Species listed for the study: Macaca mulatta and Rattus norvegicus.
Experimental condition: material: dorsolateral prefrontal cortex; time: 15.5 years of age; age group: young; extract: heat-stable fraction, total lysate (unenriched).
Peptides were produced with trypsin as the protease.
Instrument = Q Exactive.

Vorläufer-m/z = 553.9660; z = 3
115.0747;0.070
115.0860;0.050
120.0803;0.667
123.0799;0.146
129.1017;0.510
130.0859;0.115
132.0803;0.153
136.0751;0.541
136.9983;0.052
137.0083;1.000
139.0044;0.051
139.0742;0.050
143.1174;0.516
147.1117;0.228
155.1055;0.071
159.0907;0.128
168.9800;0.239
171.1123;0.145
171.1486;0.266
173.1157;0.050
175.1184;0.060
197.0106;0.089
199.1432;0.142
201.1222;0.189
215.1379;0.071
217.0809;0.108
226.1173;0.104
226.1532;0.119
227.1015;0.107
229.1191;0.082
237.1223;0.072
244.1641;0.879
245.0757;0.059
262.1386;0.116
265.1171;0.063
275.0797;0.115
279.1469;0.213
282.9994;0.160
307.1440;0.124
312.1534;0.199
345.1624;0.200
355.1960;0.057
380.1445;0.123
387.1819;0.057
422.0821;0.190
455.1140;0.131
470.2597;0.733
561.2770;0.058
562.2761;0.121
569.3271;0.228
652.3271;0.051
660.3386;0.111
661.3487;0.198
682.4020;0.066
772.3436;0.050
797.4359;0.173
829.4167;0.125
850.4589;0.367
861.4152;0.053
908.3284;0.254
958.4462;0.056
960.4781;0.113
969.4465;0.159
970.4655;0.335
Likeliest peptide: GIN[Deamidated]TLVTYDLVPEPK
Assignment confidence: 95%
Theoretical neutral mass: 1658.8767 Da; Precursor mass error: -0.3 ppm; Bond coverage: 8 of 14; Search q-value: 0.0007; Measured neutral mass: 1658.876 Da
Fragment ions:
y1-H2O 129.10
y1-NH3 130.09
imm Y 136.08
a2 143.12
y1 147.11
b2 171.11
y2-H2O 226.15
y2 244.16
y3-H2O 355.20
internal TYD 380.14
b4 387.18
y4 470.26
y5 569.33
y6 682.40
y7 797.44